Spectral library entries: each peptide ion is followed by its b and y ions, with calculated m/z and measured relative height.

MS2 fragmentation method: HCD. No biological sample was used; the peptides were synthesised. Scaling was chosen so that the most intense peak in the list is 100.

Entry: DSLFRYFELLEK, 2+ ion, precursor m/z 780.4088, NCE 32
147.1128	71	y1
203.0663	6	b2
276.1554	54	y2
316.1503	8	b3
389.2395	27	y3
502.3235	23	y4
529.7507	11	b8^2
586.2928	8	b9^2
619.3198	9	b5
622.8373	3	y9^2
631.3661	7	y5
679.3793	3	y10^2
722.8954	30	y11^2
778.4345	4	y6
782.3832	6	b6
929.4516	14	b7
941.4979	8	y7
1058.4941	100	b8
1097.5990	3	y8
1171.5782	93	b9
1244.6674	6	y9
1284.6624	64	b10
1413.7048	44	b11

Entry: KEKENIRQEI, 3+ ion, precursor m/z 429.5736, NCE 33
132.1019	81	y1
258.1448	22	b2
261.1445	3	y2
329.6978	3	y5^2
389.2031	3	y3
449.7589	51	b7^2
513.7881	23	b8^2
515.2824	26	b4
545.3042	100	y4
578.3094	61	b9^2
579.8093	22	y9^2
629.3253	7	b5
658.3882	35	y5
772.4312	39	y6
901.4738	42	y7

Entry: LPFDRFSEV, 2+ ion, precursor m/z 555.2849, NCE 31
118.0863	9	y1
211.1441	9	b2
247.1288	2	y2
481.2293	1	y4
496.7455	2	b8^2
498.7429	100	y8^2
629.3406	1	b5
637.3304	8	y5
752.3574	30	y6
863.4410	3	b7
899.4258	84	y7
992.4836	7	b8
996.4785	53	y8

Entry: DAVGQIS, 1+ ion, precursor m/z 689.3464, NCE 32
106.0499	7	y1
187.0713	71	b2
219.1339	27	y2
286.1397	100	b3
343.1612	37	b4
471.2198	50	b5
584.3038	18	b6

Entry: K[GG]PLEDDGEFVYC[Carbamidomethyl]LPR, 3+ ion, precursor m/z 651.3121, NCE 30
175.1190	4	y1
272.1717	11	y2
354.6785	11	y5^2
385.2558	12	y3
404.2127	2	y6^2
435.2036	1	b7^2
453.2820	5	b3
477.7469	1	y7^2
499.7249	4	b8^2
545.2864	39	y4
573.2591	6	b9^2
582.3246	4	b4
697.3515	2	b5
708.3497	100	y5
807.4182	30	y6
812.3785	6	b6
869.4000	8	b7
954.4866	14	y7
998.4425	39	b8
1145.5110	22	b9
1244.5793	6	b10

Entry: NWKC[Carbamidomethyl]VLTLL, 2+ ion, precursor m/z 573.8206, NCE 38
132.1019	100	y1
245.1860	88	y2
301.1295	48	b2
346.2336	18	y3
429.2245	22	b3
589.2551	37	b4
688.3235	54	b5
801.4076	20	b6
902.4553	19	b7

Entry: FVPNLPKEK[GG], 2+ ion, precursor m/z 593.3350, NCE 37
247.1441	5	b2
261.1557	9	y1
308.1767	2	y4^2
344.1969	1	b3
390.1983	8	y2
470.2665	7	y7^2
518.2933	13	y3
615.3461	100	y4
728.4301	21	y5
842.4730	14	y6
939.5258	18	y7

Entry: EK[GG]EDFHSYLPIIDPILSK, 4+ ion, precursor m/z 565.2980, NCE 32
147.1128	5	y1
234.1448	13	y2
279.1865	24	y5^2
336.7000	5	y6^2
347.2289	27	y3
372.1878	3	b2
393.2420	3	y7^2
460.3130	9	y4
494.2120	6	b7^2
498.3104	2	y9^2
501.2303	2	b3
557.3657	100	y5
575.7437	23	b8^2
616.2573	4	b4
632.2856	78	b9^2
672.3926	48	y6
680.8120	38	b10^2
737.3541	14	b11^2
748.4296	2	y13^2
763.3257	2	b5
785.4767	37	y7
898.5608	3	y8
900.3846	2	b6
987.4166	2	b7
1150.4800	4	b8
1263.5641	15	b9

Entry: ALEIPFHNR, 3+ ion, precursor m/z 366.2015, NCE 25
175.1190	2	y1
185.1284	12	b2
213.6140	3	y3^2
287.1483	3	y4^2
289.1619	4	y2
335.6746	100	y5^2
392.2166	11	y6^2
426.2208	16	y3
456.7379	3	y7^2
513.2800	2	y8^2
573.2892	14	y4
670.3420	62	y5
783.4260	2	y6